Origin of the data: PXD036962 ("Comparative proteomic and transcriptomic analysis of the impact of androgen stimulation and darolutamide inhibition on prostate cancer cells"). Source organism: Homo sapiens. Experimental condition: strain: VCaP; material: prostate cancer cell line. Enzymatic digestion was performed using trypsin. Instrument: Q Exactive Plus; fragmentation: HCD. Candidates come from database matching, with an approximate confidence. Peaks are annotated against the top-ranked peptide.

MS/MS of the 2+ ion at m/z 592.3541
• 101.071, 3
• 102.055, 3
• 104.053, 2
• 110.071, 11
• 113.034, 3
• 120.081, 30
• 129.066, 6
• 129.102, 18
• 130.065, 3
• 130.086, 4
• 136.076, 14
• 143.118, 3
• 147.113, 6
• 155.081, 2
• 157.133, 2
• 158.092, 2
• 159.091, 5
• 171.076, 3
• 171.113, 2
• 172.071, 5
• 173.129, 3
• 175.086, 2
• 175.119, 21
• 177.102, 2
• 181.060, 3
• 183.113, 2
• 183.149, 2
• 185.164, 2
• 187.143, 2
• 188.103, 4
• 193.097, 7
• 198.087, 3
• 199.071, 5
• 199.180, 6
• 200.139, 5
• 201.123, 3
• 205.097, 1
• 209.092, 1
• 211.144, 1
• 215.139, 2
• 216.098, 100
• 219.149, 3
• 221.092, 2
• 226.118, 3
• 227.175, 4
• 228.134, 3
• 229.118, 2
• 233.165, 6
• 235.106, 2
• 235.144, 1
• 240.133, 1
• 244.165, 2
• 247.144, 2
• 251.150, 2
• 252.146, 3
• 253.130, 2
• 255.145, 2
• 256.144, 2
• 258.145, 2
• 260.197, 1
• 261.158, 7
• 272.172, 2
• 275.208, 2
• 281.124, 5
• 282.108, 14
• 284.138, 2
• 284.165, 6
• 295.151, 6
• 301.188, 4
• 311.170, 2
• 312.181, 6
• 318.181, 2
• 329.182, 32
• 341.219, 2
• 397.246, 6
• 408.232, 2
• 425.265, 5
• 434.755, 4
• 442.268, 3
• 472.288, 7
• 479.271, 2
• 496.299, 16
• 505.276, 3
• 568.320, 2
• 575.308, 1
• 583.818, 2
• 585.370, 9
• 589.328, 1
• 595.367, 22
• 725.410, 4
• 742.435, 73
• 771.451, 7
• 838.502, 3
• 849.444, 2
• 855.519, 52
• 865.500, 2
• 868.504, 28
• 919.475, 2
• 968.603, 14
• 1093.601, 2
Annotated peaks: 110.071 is Imm-H, 120.081 is Imm-F, 143.118 is int(VA-CO), 158.092 is y1-NH3, 171.113 is int(VA), 175.119 is y1, 188.103 is a2, 198.087 is b2-H2O, 199.071 is b2-NH3, 199.180 is int(II-CO), 200.139 is int(NI-CO), 216.098 is b2, 219.149 is int(FV-CO), 227.175 is int(II), 228.134 is int(NI), 233.165 is int(IF-CO), 247.144 is int(FV), 251.150 is int(IH), 261.158 is int(IF), 295.151 is y2-NH3, 301.188 is a3, 311.170 is b3-H2O, 312.181 is y2, 318.181 is int(FVA), 329.182 is b3, 341.219 is int(NII), 408.232 is y3-NH3, 425.265 is y3, 442.268 is b4, 479.271 is y4-NH3, 496.299 is y4, 595.367 is y5, 725.410 is y6-NH3, 742.435 is y6, 855.519 is y7, 968.603 is y8
Candidates, best first:
* TNIIFVAIHR | 0.99
Theoretical neutral mass: 1182.6873 Da | Bonds covered: 8 of 9 | From protein: Metalloreductase STEAP2 (STEAP2, Q8NFT2) | Protein's organism: Homo sapiens | Precursor neutral mass: 1182.694 Da | Residues the ladder does not order: T1-N2